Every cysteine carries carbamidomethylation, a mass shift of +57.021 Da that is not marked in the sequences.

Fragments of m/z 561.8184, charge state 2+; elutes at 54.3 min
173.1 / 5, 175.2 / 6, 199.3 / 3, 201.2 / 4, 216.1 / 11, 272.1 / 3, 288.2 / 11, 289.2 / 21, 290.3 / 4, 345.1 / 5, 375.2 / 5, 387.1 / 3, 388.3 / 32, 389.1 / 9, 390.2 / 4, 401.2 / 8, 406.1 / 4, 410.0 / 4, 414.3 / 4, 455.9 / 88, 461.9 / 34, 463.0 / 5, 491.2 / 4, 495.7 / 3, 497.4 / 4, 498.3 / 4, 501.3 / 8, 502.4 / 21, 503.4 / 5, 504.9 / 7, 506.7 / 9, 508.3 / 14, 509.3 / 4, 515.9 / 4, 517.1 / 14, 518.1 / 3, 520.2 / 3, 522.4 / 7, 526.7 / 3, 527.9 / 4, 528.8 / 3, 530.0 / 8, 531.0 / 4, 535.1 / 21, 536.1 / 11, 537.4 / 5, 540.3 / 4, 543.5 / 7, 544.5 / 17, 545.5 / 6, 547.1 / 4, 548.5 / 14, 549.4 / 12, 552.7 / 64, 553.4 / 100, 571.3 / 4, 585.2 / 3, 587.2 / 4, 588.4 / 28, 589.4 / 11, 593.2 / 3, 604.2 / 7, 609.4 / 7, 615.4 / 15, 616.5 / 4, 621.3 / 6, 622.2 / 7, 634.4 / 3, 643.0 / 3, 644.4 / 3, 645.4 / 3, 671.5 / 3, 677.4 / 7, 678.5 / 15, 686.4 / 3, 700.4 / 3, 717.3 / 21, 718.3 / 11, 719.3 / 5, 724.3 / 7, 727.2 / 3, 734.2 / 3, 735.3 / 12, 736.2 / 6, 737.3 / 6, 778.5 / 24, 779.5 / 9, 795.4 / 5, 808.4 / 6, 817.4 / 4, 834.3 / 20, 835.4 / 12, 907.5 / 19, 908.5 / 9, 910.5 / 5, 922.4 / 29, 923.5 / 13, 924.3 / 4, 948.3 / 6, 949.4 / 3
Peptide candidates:
1. NTEYITLIR | 0.99
Formula: C50H83N13O16 | Error: +12.6 ppm | Matched intensity: 23% | Backbone bonds with an ion: 7 of 8 | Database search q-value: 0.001 | Order not shown by the fragments: N1-T2
Annotated peaks:
y1 175.2
b2 216.1
y2 288.2
b3 345.1
y3 401.2
b4-NH3 491.2
y4 502.4
y4 M+1 503.4
b4 508.3
b4 M+1 509.3
precursor-H2O++ 552.7
y5 615.4
y5 M+1 616.5
b5 621.3
y6 778.5
y6 M+1 779.5
b7-H2O 817.4
y7 907.5
y7 M+1 908.5

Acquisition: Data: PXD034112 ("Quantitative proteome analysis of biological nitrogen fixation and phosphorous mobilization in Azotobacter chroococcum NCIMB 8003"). Label-free quantitative proteomics of the free-living diazotroph Azotobacter chroococcum grown under nitrogen-fixing (diazotrophic) and/or phosphorus-mobilizing conditions. Cells were sampled at matched growth and consumption rates to compare proteome changes between conditions. The dataset was later reanalysed to test how statistical methods affect functional enrichment. Sample details: organism: Azotobacter chroococcum; strain: NCIMB 8003; material: cells. Proteolysis was carried out with trypsin. Instrument = Orbitrap Fusion; fragmentation = CID. Expect fragment mass errors of up to 0.5 m/z.